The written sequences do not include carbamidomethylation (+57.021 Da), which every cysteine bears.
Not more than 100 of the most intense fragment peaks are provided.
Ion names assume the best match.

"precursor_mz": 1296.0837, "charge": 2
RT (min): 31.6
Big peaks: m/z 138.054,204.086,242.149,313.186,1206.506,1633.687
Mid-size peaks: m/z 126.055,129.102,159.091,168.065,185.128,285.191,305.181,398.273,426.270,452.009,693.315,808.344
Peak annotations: 305.181: y3, 693.315: y6, 808.344: y7, 1206.506: y10, 1633.687: y14, 185.128: b2, 242.149: b3, 313.186: b4, 426.270: b5, 129.102: y1-H2O, 285.191: a4, 398.273: a5, 159.091: imm W
Peptide call: ALGALVDSCAPGLCPDWDSWDASK
How sure: 90%
PTMs: only the fixed ones
Calculated monoisotopic mass: 2590.1468 Da
Explained intensity: 74%
Bonds covered: 9 of 23
From protein: Filamin A (FLNA, F7BH02)
Position in protein: 197-220

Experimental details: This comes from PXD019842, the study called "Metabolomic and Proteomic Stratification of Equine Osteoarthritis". The specimen is from Equus caballus. Enzyme used for proteolysis: trypsin. The mass spectrometer was Q Exactive.